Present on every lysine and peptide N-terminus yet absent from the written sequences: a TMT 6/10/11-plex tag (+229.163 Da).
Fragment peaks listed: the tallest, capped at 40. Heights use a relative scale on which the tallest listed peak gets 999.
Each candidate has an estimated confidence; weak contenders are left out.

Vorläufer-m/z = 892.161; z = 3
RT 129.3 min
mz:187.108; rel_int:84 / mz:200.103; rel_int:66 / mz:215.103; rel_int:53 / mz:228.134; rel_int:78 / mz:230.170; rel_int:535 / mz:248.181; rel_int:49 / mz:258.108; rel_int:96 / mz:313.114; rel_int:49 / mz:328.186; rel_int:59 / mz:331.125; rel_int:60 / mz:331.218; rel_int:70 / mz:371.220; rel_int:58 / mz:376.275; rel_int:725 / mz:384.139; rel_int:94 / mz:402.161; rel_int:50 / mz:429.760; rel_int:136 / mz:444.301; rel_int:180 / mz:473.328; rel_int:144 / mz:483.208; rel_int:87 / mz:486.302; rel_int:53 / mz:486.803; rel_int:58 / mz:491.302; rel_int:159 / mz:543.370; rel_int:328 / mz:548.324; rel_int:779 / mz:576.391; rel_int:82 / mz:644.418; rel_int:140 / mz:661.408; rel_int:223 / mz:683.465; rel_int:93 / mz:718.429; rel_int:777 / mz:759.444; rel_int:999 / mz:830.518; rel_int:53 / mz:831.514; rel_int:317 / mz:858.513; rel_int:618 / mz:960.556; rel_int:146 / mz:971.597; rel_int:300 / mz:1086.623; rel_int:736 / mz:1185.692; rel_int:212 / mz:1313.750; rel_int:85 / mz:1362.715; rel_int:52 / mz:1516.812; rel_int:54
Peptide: TLVTDVLDVQSDAQELGLGDK [99%]
Elemental formula: C110[13C]8H198N26[15N]2O41 | Calculated mass: 2673.4478 Da | Share of listed intensity explained: 89% | Cleavages seen: 17 of 20 | Protein: Protein stoned-A (stnA, Q24211) | Residues: 785-805 | Protein's organism: Drosophila melanogaster
Fragment assignments:
- internal DV-CO, 187.108
- internal AQ, 200.103
- internal DV, 215.103
- internal VQ, 228.134
- tag ion, 230.170
- internal QE, 258.108
- internal QSD-H2O, 313.114
- internal DVL, 328.186
- internal QSD, 331.125
- b1, 331.218
- y1, 376.275
- internal QSDA, 402.161
- b2, 444.301
- y2, 491.302
- b3, 543.370
- y3, 548.324
- b4, 644.418
- y4, 661.408
- y5, 718.429
- b5, 759.444
- a6, 830.518
- y6, 831.514
- b6, 858.513
- y7, 960.556
- b7, 971.597
- b8, 1086.623
- b9, 1185.692
- b10, 1313.750

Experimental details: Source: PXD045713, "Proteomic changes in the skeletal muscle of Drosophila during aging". The sample comes from Drosophila melanogaster. Experimental condition: run type: fraction series; strain: w1118; material: thorax (skeletal muscle), male; mixed conditions: age 1 week and 8 weeks; fraction: 15. Digestion protease: trypsin. Precursors were fragmented using HCD; instrument: Orbitrap Fusion.